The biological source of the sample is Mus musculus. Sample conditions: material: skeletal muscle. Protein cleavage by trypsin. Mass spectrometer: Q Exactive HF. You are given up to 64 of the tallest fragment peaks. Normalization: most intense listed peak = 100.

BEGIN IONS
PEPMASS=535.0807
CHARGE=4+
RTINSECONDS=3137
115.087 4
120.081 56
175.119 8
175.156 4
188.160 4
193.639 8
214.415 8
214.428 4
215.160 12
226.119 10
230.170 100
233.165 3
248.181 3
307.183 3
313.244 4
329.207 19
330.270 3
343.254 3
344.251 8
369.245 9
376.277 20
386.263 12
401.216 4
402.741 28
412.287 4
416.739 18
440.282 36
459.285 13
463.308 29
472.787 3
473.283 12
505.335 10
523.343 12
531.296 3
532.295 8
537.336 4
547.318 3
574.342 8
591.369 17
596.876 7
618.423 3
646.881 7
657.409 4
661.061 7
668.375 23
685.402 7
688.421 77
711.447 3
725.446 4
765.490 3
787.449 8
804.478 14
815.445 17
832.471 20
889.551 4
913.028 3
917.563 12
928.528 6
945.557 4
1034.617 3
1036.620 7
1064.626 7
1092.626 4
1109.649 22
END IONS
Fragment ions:
376.28: y1 +K[+229.1629]
463.31: y2 +S
591.37: y3 +Q
688.42: y4 +P
523.34: y5 2+ +K[+229.1629]
596.88: y6 2+ +F
193.64: b1 2+ +[+229.1629]-R
685.40: b4 +APM
832.47: b5 +F
416.74: b5 2+
945.56: b6 +I
473.28: b6 2+
1092.63: b7 +F
725.45: b8 2+ +K[+229.1629]
574.34: y3-NH3
440.28: b2-NH3
537.34: b3-NH3
668.38: b4-NH3
815.45: b5-NH3
928.53: b6-NH3
657.41: a4
804.48: a5
917.56: a6
1064.63: a7
226.12: internal PQ
505.34: internal FK[+229.1629]
618.42: internal IFK[+229.1629]
765.49: internal FIFK[+229.1629]
120.08: immonium F
230.17: intact tag
Likeliest peptide: [+229.1629]-RAPMFIFK[+229.1629]PQSK[+229.1629] (very high, 99%)
Matched intensity: 70%
Backbone bonds with an ion: 9 of 11
From protein: Myotilin (Myot, Q9JIF9)
Organism: Mus musculus